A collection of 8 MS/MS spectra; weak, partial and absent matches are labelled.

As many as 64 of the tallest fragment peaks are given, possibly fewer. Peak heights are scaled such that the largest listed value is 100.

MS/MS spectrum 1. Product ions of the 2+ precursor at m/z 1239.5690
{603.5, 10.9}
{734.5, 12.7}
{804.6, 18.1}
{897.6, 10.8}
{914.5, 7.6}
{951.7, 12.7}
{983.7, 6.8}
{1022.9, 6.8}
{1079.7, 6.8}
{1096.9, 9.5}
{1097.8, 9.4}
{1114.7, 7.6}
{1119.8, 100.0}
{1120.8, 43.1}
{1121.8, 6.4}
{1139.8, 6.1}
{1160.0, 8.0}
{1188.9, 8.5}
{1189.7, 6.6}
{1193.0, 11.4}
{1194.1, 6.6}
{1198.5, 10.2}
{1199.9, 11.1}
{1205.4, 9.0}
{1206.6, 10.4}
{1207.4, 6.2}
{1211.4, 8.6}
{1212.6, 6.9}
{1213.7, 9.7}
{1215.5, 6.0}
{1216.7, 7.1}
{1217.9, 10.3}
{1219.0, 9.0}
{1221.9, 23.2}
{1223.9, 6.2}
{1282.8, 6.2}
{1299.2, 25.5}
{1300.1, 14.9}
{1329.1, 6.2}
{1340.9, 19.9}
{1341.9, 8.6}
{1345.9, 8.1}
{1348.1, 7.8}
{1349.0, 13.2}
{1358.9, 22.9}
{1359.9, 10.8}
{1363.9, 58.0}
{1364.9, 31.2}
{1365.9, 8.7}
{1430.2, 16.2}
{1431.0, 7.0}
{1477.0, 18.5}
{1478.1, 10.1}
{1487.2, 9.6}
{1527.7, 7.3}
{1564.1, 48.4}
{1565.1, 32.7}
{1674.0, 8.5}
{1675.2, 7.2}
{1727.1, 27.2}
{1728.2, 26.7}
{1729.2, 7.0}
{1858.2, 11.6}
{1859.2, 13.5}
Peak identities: b5-NH3 = 603.5; b6-NH3 = 734.5; y8 = 804.6; b7-NH3 = 897.6; y9 = 951.7; b8-H2O = 983.7; b9-H2O = 1096.9; b9 = 1114.7; y11 = 1119.8; y11 isotope = 1120.8; y12-H2O = 1216.7; y12-NH3 = 1217.9; y12-NH3 isotope = 1219.0; b11-H2O = 1340.9; y13-H2O = 1345.9; b11 = 1358.9; b11 isotope = 1359.9; y13 = 1363.9; y13 isotope = 1364.9; y14 = 1477.0; y14 isotope = 1478.1; y15 = 1564.1; y15 isotope = 1565.1; b14 = 1674.0; b14 isotope = 1675.2; y16 = 1727.1; y16 isotope = 1728.2; y17 = 1858.2; y17 isotope = 1859.2
Match: QSFAWMYSIEDPAFSESPSGIK picked at isotope +1
Probability: 90%
Competing matches: n/a
Elemental formula: C113H161N25O36S

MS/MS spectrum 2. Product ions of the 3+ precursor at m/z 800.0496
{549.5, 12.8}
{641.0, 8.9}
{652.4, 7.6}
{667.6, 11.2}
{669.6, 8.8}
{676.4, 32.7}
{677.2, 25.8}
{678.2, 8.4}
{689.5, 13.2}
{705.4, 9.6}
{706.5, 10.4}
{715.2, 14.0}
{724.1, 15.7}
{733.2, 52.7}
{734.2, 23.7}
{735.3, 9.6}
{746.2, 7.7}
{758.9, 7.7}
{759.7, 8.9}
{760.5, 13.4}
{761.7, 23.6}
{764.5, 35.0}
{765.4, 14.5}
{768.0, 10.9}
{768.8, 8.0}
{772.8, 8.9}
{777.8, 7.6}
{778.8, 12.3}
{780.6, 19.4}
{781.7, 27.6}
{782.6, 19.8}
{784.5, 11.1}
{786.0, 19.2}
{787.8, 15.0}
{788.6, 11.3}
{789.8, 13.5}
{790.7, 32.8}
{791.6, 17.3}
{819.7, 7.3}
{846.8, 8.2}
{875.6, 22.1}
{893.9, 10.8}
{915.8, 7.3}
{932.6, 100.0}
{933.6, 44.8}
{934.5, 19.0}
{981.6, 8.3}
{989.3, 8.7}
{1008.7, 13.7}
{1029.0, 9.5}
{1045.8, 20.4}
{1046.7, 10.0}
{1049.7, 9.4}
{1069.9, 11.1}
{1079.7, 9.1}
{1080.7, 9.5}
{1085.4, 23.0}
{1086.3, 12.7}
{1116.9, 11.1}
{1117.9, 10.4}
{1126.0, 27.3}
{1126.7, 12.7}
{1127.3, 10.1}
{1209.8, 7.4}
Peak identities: b6-NH3 = 652.4; b6 = 669.6; y6 = 689.5; y7 = 760.5; y8 = 875.6; y9 = 932.6; y9 isotope = 933.6; y10 = 1045.8; y10 isotope = 1046.7; b21^2 = 1126.7
Match: VQLAEKYM[Dioxidation]SEAALGDANEDAIK
Probability: 80%
Competing matches: other (confidence 20%)

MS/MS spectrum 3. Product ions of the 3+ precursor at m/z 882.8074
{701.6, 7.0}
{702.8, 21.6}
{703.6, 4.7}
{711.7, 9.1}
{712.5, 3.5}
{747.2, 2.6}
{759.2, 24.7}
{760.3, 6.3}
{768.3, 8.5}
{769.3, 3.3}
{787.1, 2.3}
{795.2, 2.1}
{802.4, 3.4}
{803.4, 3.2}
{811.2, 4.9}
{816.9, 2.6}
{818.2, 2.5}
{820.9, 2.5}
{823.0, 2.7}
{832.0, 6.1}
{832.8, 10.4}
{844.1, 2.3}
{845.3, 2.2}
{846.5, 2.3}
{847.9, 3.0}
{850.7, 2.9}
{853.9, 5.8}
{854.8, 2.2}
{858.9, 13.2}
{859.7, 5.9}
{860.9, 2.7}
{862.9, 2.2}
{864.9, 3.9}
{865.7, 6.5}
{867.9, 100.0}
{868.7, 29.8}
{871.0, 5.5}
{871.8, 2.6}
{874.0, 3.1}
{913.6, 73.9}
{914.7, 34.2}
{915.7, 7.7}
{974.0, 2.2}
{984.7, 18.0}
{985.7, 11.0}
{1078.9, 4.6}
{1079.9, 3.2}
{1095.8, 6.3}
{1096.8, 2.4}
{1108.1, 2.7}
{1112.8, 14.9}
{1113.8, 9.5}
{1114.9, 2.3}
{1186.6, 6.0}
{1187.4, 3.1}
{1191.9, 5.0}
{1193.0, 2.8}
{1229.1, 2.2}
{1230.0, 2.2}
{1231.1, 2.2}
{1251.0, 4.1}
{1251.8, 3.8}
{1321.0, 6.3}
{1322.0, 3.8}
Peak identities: y6 = 701.6; b12-H2O^2 = 702.8; b12^2 = 711.7; b13-H2O^2 = 759.2; b13^2 = 768.3; b15-H2O^2 = 858.9; b15^2 = 867.9; y8 = 913.6; y8 isotope = 914.7; y9 = 984.7; y9 isotope = 985.7; y10 = 1112.8; y10 isotope = 1113.8; b10 = 1191.9; b10 isotope = 1193.0
Match: EVLEMIHLLLETLQAPDPNTLEK
Probability: 99%
Competing matches: n/a
Elemental formula: C118H196N28O38S; Protein: Sucrose synthase (SUS, D8S781); Organism: Selaginella moellendorffii

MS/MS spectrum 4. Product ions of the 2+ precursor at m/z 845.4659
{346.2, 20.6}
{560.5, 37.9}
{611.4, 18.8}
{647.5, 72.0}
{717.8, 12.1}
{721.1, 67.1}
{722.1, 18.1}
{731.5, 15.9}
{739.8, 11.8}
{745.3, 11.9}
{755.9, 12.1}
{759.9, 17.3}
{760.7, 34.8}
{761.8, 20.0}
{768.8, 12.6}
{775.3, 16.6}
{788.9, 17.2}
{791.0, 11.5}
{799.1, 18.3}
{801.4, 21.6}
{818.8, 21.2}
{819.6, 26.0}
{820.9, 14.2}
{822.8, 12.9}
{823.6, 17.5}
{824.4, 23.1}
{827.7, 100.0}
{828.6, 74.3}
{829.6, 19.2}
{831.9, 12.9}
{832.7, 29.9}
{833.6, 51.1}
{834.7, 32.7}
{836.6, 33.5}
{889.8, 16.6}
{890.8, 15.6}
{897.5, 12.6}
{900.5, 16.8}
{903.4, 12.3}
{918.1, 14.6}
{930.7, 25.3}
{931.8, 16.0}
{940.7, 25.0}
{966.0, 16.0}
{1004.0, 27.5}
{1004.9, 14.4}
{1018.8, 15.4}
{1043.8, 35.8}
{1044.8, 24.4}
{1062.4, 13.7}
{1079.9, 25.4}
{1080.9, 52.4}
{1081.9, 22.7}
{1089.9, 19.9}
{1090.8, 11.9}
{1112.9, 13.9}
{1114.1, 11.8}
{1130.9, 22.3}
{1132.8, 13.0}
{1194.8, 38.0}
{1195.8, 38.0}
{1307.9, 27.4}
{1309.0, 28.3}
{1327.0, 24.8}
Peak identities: y5 = 560.5; y6 = 647.5; y13^2 = 739.8; y7 = 760.7; y7 isotope = 761.8; precursor-H2O^2 = 836.6; y8 = 889.8; b8 = 930.7; b8 isotope = 931.8; b9 = 1043.8; b9 isotope = 1044.8; y9 = 1079.9; b10 = 1130.9; y10 = 1194.8; y11 = 1307.9; y11 isotope = 1309.0; b12-H2O = 1327.0
Match: VLAVLDW[Trp->Kynurenin]ELSTLGNR
Probability: 90%
Competing matches: n/a
Elemental formula: C75H124N20O24

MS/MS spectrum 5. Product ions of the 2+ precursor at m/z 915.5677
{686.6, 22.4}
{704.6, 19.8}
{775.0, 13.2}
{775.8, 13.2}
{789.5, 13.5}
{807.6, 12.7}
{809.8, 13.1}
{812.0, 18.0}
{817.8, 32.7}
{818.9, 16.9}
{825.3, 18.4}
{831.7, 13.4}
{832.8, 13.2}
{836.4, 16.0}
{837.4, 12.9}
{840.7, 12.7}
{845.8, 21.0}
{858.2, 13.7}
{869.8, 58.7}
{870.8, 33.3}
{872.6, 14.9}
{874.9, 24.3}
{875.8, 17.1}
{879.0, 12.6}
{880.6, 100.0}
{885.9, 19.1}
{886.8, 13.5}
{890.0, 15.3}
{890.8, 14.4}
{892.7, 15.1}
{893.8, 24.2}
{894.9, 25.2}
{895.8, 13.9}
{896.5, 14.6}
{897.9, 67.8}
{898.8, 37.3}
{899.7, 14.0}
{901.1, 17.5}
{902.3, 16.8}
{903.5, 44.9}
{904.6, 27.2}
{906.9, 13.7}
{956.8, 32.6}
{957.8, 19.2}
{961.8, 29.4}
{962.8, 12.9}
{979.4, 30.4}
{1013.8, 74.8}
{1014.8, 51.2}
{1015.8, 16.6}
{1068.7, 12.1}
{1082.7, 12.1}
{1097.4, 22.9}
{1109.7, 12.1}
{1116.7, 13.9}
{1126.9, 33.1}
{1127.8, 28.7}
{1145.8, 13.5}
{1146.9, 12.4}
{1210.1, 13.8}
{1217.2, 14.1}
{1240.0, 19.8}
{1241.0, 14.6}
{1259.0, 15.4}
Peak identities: b7-H2O = 686.6; b7 = 704.6; b8 = 817.8; b8 isotope = 818.9; y9 = 869.8; y9 isotope = 870.8; precursor-H2O^2 = 906.9; y10 = 956.8; y10 isotope = 957.8; b10 = 961.8; b10 isotope = 962.8; y11 = 1013.8; y11 isotope = 1014.8; y12 = 1126.9; y12 isotope = 1127.8; y13 = 1240.0; y13 isotope = 1241.0
Match: PALPVLLLGSPGVGSALLR
Probability: 45%
Competing matches: other (confidence 55%)

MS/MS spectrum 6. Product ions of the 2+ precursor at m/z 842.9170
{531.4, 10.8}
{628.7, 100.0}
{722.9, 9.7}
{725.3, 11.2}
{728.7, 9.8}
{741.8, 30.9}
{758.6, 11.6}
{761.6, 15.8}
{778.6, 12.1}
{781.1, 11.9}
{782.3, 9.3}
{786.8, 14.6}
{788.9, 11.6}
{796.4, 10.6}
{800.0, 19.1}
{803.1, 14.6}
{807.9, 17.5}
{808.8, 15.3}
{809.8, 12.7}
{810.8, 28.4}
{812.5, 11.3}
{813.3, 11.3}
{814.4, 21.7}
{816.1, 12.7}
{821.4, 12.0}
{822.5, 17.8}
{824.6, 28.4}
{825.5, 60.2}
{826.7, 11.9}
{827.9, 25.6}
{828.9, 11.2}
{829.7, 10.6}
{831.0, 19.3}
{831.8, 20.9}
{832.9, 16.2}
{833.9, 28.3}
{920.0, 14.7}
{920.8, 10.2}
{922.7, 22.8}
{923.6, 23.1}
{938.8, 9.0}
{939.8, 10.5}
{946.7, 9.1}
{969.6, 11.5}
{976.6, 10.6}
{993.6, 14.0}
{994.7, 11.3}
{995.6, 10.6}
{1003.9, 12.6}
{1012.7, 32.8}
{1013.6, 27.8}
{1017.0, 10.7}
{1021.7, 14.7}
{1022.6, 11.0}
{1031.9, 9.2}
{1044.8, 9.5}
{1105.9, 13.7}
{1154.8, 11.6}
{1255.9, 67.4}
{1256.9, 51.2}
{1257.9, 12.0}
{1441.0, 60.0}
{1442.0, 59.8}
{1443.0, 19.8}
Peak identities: y5 = 531.4; y11^2 = 628.7; y13^2 = 741.8; precursor-H2O^2 = 833.9; b8 = 939.8; y9 = 1021.7; y9 isotope = 1022.6; y11 = 1255.9; y11 isotope = 1256.9; b13 = 1441.0; b13 isotope = 1442.0
Match: SDLLPHFEVDATDPK picked at isotope +1
Probability: 95%
Competing matches: n/a
Elemental formula: C75H114N18O26

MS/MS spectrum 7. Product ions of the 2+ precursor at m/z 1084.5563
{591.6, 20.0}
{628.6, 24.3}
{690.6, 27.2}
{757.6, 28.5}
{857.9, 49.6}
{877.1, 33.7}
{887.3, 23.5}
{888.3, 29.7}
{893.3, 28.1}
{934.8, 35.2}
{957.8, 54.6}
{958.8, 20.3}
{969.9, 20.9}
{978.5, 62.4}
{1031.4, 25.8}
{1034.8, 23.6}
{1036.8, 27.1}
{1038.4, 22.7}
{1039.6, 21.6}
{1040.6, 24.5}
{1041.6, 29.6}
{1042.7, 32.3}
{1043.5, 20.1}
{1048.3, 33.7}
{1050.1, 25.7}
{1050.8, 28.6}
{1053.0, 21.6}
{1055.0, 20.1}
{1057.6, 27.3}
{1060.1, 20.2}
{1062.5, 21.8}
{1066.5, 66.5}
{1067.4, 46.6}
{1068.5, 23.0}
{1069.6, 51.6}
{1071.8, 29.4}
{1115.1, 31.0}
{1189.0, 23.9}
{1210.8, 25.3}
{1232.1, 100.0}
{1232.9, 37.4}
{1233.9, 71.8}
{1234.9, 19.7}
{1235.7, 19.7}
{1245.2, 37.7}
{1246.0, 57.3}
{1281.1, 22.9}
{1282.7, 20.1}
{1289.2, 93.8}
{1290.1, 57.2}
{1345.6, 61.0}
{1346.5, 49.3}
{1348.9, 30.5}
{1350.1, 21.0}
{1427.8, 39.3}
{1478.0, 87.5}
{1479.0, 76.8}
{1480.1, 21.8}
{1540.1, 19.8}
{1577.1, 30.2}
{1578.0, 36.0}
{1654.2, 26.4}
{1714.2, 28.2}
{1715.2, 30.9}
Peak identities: b6 = 591.6; y5 = 628.6; b7 = 690.6; y6 = 757.6; y14^2 = 857.9; y15^2 = 893.3; b9 = 934.8; y8 = 957.8; y8 isotope = 958.8; y17^2 = 978.5; b11 = 1210.8; y10 = 1233.9; y10 isotope = 1234.9; y11 = 1348.9; y11 isotope = 1350.1; y12 = 1478.0; y12 isotope = 1479.0; b14 = 1540.1; y13 = 1577.1; y13 isotope = 1578.0; b15 = 1654.2; y14 = 1714.2; y14 isotope = 1715.2
Match: IVGIAHVEDFESIENPELR picked at isotope +1
Probability: 99%
Competing matches: n/a
Elemental formula: C96H151N25O32

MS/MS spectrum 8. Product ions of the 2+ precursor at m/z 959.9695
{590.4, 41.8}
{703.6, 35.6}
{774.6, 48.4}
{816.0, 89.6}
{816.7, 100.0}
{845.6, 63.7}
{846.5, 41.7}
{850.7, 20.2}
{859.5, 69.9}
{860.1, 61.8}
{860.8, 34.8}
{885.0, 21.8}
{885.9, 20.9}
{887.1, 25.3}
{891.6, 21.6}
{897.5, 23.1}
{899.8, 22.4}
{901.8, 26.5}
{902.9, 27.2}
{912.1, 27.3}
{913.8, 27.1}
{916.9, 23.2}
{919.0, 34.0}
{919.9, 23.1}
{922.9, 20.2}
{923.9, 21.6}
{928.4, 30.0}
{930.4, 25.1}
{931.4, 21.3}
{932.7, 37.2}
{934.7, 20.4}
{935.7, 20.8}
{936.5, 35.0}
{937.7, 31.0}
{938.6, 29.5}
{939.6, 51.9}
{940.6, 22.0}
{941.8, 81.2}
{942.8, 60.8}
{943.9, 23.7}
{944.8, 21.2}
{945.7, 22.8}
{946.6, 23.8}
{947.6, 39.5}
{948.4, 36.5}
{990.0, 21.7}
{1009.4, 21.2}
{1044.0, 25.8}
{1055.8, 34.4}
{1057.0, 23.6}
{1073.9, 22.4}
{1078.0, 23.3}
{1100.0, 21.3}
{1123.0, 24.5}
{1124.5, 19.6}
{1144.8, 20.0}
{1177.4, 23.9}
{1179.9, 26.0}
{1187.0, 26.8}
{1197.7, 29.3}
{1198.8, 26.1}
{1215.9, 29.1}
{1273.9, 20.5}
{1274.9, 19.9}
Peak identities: y5 = 590.4; y6 = 703.6; y7 = 774.6; y15^2 = 816.0; y8 = 845.6; y8 isotope = 846.5; b11 = 1144.8; b12-H2O = 1197.7; b12-H2O isotope = 1198.8; b12 = 1215.9; y12 = 1273.9; y12 isotope = 1274.9
Match: SLSPEMSDIIAALDQGDR picked at isotope +1
Probability: 80%
Competing matches: other (confidence 20%)

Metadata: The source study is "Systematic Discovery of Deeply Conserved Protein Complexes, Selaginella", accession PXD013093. Derived from Selaginella moellendorffii. The proteins had been digested by trypsin. Spectrometer: Orbitrap Fusion Lumos. Fragments were measured at unit resolution, so match them within 0.5 m/z.